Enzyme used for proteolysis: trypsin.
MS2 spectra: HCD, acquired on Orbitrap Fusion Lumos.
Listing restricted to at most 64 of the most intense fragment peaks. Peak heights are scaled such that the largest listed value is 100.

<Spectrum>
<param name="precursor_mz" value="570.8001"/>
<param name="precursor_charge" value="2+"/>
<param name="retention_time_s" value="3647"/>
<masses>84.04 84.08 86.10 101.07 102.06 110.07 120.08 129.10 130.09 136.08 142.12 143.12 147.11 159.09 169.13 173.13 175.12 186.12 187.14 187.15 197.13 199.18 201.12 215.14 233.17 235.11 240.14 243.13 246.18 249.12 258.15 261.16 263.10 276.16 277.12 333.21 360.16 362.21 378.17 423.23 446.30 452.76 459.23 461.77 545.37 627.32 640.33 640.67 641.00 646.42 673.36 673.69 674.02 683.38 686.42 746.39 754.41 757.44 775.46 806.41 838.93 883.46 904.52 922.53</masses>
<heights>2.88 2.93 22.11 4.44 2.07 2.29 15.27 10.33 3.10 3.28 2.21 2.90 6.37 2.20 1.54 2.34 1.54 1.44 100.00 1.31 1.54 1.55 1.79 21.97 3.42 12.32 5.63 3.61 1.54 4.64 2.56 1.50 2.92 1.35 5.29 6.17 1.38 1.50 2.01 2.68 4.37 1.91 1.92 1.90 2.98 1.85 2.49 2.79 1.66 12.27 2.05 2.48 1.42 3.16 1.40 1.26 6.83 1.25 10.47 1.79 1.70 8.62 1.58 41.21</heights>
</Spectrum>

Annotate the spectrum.
E-H2O immonium 84.04 | K-NH3 immonium 84.08 | L/I immonium 86.10 | E immonium 102.06 | F immonium 120.08 | y1-H2O 129.10 | y1-NH3 130.09 | y1 147.11 | b3-H2O 240.14 | b3 258.15 | y2 276.16 | y3 423.23 | y5 683.38 | y6 754.41 | y7 883.46

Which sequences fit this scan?
GSIEAIFFEK
ID confidence: very high

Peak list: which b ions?
b3.

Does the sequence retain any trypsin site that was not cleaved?
The peptide contains none.

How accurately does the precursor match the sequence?
Calculation gives m/z 570.8004, hence an error of -0.6 ppm.

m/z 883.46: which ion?
m/z 883.46 represents y7, namely the last 7 residues (EAIFFEK), charge 1+.